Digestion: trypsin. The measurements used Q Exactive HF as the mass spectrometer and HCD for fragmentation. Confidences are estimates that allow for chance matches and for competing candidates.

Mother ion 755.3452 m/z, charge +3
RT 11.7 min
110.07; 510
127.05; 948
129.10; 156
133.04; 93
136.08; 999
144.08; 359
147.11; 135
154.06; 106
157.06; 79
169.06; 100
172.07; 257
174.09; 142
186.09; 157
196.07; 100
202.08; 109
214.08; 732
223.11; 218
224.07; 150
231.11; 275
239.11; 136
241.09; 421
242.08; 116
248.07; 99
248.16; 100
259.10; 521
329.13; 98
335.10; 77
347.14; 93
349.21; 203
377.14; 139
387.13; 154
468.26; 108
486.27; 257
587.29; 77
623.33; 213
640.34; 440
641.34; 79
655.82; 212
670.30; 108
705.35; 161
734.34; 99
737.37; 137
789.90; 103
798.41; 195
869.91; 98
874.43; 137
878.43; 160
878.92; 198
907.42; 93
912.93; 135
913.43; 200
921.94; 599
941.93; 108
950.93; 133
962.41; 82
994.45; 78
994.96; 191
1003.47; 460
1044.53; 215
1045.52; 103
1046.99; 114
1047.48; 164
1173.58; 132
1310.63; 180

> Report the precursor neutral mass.
2263.014 Da; that is (m/z − 1.00728) times 3.

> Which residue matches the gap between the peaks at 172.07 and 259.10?
Taking the difference yields 87.03, in agreement with serine (S), residue mass 87.03.

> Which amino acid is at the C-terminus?
It is lysine (K).

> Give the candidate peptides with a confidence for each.
(cam)-NSYSC(cam)SVVHEGLHNHHTTK [strong, 90%]

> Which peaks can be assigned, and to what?
147.11 is y1+, 248.16 is y2+, 349.21 is y3+, 486.27 is y4+, 623.33 is y5+, 737.37 is y6+, 874.43 is y7+, 1044.53 is y9+, 1173.58 is y10+, 587.29 is y10++, 1310.63 is y11+, 655.82 is y11++, 705.35 is y12++, 798.41 is y14++, 878.43 is y15++, 921.94 is y16++, 1003.47 is y17++, 1046.99 is y18++, 172.07 is b1+, 259.10 is b2+, 129.10 is y1-H2O+, 468.26 is y4-H2O+, 789.90 is y14-NH3++, 869.91 is y15-NH3++, 912.93 is y16-H2O++, 913.43 is y16-NH3++, 994.45 is y17-H2O++, 994.96 is y17-NH3++, 241.09 is b2-H2O+, 242.08 is b2-NH3+, 144.08 is a1+, 231.11 is a2+, 239.11 is internal-HT, 248.07 is internal-SC(cam), 329.13 is internal-C(cam)SV-H2O, 335.10 is internal-SC(cam)S, 347.14 is internal-C(cam)SV, 110.07 is immonium H, 133.04 is immonium C(cam), 136.08 is immonium Y

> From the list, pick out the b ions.
b1 and b2.

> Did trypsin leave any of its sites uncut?
None present.